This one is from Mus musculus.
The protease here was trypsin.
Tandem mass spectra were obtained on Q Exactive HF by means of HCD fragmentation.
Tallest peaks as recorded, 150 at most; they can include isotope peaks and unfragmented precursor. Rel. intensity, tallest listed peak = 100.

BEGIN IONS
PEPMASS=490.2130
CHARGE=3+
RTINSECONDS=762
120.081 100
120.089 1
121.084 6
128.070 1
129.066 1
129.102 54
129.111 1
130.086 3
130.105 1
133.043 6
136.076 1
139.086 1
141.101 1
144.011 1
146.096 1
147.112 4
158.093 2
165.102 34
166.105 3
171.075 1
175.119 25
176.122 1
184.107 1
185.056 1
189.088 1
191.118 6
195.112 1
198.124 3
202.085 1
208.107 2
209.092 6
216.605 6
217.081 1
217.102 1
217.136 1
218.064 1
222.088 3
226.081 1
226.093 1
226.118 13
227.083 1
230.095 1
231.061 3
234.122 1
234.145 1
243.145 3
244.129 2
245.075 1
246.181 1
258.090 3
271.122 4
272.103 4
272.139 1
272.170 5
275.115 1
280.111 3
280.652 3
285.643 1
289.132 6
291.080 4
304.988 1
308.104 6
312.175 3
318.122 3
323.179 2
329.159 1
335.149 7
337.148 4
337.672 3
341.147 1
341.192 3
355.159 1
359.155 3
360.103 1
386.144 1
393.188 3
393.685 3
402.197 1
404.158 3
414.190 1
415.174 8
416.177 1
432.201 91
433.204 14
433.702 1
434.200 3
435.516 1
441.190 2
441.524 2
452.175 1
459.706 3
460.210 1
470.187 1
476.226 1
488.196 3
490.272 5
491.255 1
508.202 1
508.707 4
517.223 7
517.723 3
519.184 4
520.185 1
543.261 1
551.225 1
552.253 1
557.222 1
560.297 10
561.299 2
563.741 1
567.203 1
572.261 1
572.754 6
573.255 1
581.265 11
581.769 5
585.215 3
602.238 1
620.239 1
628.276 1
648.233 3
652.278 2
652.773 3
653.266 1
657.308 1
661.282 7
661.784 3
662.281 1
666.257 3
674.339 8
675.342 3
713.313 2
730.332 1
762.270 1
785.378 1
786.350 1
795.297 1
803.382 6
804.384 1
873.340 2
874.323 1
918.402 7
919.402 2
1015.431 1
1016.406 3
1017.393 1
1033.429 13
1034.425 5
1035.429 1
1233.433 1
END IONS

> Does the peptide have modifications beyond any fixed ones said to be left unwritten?
Modified: yes (carbamidomethylation on C2 and carbamidomethylation on C10).

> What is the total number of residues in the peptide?
Residue count: 11.

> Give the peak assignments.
{"120.081": "immonium F", "121.084": "immonium F isotope", "133.043": "immonium C(cam)", "158.093": "y1-NH3", "175.119": "y1", "176.122": "y1 isotope", "216.605": "y3++", "217.081": "int(DE-CO)", "230.095": "int(PC(cam)-CO)", "231.061": "int(DD)", "243.145": "int(NK)", "244.129": "int(KD)", "245.075": "int(DE)", "258.090": "int(PC(cam))", "272.139": "y4-NH3++", "280.111": "a2", "280.652": "y4++", "289.132": "int(C(cam)K)", "308.104": "b2", "318.122": "y2-NH3", "329.159": "y5-NH3++", "335.149": "y2", "337.672": "y5++", "359.155": "int(KDD)", "360.103": "int(DDE)", "393.188": "y6-H2O++", "393.685": "y6-NH3++", "402.197": "y6++", "404.158": "int(C(cam)KD)", "414.190": "y3-H2O", "415.174": "y3-NH3", "416.177": "y3-NH3 isotope", "432.201": "y3", "433.204": "y3 isotope", "441.190": "y10+++", "441.524": "y10+++ isotope", "459.706": "y7++", "460.210": "y7++ isotope", "488.196": "int(KDDE)", "508.707": "y8-NH3++", "517.223": "y8++", "517.723": "y8++ isotope", "519.184": "int(C(cam)KDD)", "520.185": "int(C(cam)KDD) isotope", "551.225": "b4", "560.297": "y4", "561.299": "y4 isotope", "572.261": "y9-H2O++", "572.754": "y9-NH3++", "573.255": "y9-NH3++ isotope", "581.265": "y9++", "581.769": "y9++ isotope", "652.278": "y10-H2O++", "652.773": "y10-NH3++", "657.308": "y5-NH3", "661.282": "y10++", "661.784": "y10++ isotope", "662.281": "y10++ 2nd isotope", "666.257": "b5", "674.339": "y5", "675.342": "y5 isotope", "785.378": "y6-H2O", "786.350": "y6-NH3", "795.297": "b6", "803.382": "y6", "804.384": "y6 isotope", "918.402": "y7", "919.402": "y7 isotope", "1015.431": "y8-H2O", "1016.406": "y8-NH3", "1033.429": "y8", "1034.425": "y8 isotope", "1035.429": "y8 2nd isotope"}

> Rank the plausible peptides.
FC(cam)KDDENKPC(cam)R
Match probability: 99%